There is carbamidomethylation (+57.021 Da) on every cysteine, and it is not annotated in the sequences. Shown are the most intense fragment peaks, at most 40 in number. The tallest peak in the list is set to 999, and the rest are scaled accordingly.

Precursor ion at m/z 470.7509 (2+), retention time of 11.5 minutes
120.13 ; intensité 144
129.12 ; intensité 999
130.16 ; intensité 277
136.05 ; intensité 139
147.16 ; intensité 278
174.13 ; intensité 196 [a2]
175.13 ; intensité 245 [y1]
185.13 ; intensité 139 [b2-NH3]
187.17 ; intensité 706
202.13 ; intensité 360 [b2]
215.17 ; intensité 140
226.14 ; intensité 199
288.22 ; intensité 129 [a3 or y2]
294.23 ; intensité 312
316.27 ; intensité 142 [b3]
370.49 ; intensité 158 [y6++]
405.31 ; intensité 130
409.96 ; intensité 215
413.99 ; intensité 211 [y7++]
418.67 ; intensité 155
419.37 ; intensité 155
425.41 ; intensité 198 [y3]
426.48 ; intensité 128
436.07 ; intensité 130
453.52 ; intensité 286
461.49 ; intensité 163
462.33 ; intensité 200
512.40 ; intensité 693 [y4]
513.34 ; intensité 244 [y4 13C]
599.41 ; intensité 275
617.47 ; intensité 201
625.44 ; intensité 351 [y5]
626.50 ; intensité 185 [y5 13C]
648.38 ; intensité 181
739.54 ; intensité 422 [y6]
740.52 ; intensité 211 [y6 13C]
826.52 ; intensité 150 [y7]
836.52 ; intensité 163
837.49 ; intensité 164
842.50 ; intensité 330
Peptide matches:
1) NSNISHIR | 99%
Molecular formula: C38H65N15O13 | Calculated mass: 939.4886 Da | Precursor error: -1.5 ppm | Intensity explained: 40% | Cleavages seen: 6 of 7 | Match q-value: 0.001 | Neutral mass: 939.487 Da | Stretches of unproven order: H6-I7

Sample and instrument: In terms of species, the sample is from Exaiptasia diaphana. Host fraction separated from symbionts by centrifugation, freeze-dried; proteins from metabolite-extraction pellet by filter-aided prep (SDC, reduction, alkylation, trypsin), C18 desalting; nanoLC C18 gradient, Orbitrap Fusion Lumos DDA top-20 HCD, ion-trap MS2. enzyme=trypsin. Instrument: Orbitrap Fusion Lumos (fragmentation by HCD). Expect fragment mass errors of up to 0.5 m/z.